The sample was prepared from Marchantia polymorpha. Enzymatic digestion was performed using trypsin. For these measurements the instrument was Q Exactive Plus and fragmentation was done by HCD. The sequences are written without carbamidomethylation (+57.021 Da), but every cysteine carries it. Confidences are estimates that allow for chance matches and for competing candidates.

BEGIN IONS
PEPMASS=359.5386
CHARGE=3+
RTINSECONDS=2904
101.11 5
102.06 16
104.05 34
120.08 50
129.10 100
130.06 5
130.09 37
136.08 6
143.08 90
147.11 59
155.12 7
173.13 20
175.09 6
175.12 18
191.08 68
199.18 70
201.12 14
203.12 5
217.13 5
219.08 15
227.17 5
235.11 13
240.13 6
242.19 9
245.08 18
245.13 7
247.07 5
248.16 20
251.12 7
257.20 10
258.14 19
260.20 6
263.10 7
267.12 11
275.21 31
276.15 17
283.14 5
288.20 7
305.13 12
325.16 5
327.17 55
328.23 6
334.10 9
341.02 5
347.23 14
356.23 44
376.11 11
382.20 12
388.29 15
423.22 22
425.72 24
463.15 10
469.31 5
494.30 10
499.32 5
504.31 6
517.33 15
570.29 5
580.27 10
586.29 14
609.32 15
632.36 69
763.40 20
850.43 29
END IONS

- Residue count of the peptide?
  Residues: 9.

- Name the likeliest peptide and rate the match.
  LISMDEIKK 99%

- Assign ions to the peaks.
  y1-H2O at 129.10, a2 at 199.18, y5 at 632.36, y1 at 147.11, y1-NH3 at 130.09, imm. M at 104.05, y2 at 275.21, y7 at 850.43, y7(2+) at 425.72, y6 at 763.40, imm. E at 102.06, y4 at 517.33, y3 at 388.29, y6(2+) at 382.20, int. MDE at 376.11, int. SMDE at 463.15, y2-H2O at 257.20, int. SMD at 334.10, b2 at 227.17, y4-H2O at 499.32, imm. K at 101.11

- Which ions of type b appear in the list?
  b2.

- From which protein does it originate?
  Cytochrome b5 heme-binding domain-containing protein (AXG93_3005s1180, A0A176WNW7), residues 297 to 305 (shared; other genes: 1).

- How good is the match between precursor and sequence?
  The m/z calculates to 359.5389, so the error is -0.7 ppm.

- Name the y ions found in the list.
  y1, y2, y3, y4, y5, y6 and y7.